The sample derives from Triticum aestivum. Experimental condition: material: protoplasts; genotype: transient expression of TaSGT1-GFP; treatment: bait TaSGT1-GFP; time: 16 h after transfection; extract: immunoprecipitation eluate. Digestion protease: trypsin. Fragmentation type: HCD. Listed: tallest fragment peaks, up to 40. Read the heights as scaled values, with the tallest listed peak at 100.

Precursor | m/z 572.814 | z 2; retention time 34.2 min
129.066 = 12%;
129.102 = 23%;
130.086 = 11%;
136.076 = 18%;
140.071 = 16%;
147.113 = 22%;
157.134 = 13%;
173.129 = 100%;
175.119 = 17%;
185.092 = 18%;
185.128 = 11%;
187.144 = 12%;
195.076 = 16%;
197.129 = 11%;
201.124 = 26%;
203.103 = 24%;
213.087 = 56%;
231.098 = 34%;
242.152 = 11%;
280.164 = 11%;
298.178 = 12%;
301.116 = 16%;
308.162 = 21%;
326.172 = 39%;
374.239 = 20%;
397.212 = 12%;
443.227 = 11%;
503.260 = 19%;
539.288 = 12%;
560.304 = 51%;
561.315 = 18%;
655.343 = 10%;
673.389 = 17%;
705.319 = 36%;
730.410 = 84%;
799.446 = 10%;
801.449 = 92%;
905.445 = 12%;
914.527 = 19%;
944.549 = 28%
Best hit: ETIAGLGENIK
Chance of being right: 99%
Modified residues: none | Chemical formula: C49H85N13O18 | Intensity explained: 57% | Bond coverage: 7 of 10 | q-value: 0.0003 | Protein: Elongation factor Ts, mitochondrial (EFTS, A0A9R1KYH3) | Taxon: Triticum aestivum | Residues whose order the peaks leave open: E1-T2, G7-E8, N9-I10
Peak identities: y1+ at 147.113, y3+ at 374.239, y5+ at 560.304, y6+ at 673.389, y7+ at 730.410, y8+ at 801.449, y9+ at 914.527, b2+ at 231.098, y1-H2O+ at 129.102, y1-NH3+ at 130.086, b2-H2O+ at 213.087, b3-H2O+ at 326.172, b4-H2O+ at 397.212, a2+ at 203.103, internal AG at 129.066, internal IA-CO at 157.134, internal IA at 185.128, internal IAG at 242.152, internal GEN at 301.116